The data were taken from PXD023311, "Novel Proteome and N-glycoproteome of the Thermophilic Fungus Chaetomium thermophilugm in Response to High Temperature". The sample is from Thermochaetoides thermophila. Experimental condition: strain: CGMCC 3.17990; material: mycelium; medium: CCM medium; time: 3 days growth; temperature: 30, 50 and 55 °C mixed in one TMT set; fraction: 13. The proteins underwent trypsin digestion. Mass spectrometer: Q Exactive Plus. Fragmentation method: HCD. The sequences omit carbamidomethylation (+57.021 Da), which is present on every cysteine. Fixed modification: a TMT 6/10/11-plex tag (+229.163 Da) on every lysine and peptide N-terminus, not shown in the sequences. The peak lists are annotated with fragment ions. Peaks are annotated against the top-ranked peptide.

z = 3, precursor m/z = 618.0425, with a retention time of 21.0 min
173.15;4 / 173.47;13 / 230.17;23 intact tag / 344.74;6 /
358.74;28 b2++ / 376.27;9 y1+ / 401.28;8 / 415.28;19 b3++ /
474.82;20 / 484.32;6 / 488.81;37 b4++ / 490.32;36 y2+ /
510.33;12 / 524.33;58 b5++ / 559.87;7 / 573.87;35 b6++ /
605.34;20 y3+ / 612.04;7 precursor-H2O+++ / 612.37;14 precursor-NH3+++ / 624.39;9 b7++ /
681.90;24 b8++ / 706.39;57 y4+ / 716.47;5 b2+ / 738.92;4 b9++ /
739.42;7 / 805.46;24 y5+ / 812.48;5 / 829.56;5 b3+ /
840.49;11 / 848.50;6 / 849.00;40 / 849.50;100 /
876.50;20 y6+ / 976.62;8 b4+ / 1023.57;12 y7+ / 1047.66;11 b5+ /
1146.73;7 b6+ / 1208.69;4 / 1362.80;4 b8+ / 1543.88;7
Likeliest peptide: KELFAVTDNK (99%)
Mods: only the fixed ones | Formula: C76[13C]12H145N16[15N]3O23 | Error: -1.0 ppm | Explained intensity: 65% | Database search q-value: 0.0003 | Protein match: DUF1348-domain-containing protein (CTHT_0014350, G0S1P6) | Residues the ladder does not order: K1-E2